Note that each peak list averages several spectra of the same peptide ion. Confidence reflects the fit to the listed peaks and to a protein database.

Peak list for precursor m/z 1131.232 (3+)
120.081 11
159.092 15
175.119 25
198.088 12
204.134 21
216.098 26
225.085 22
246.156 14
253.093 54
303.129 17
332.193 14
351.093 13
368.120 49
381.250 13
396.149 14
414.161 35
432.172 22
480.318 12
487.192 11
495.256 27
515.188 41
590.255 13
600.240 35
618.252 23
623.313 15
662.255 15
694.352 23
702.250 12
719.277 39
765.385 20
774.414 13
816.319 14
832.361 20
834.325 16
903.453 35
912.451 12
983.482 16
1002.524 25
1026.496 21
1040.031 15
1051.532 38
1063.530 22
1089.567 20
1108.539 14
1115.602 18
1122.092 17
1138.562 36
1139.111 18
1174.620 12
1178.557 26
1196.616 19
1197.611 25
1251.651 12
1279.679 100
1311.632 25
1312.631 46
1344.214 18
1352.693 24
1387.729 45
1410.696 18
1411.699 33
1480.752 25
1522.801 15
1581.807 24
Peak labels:
159.092	imm. W
175.119	y1
303.129	internal SSQ
381.250	internal PLAV
414.161	b4-H2O
432.172	b4
480.318	internal PLAVV
590.255	a5
600.240	b5-H2O
618.252	b5
816.319	b7-H2O
834.325	b7
983.482	y17^2
1040.031	y18^2
1051.532	y8
1089.567	y19^2
1138.562	y9
1139.111	y20^2
1174.620	y21^2
1251.651	y10
1279.679	y23^2
1344.214	y24^2
1352.693	y11
1387.729	y25^2
1480.752	y26^2
1522.801	y13
Proposed peptide: ESSQWSEPLAVVIAENEGITLSPEHWEVVR [99%]
Bond coverage: 15 of 29

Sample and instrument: Organism(s): Escherichia coli. The data were collected using HCD fragmentation.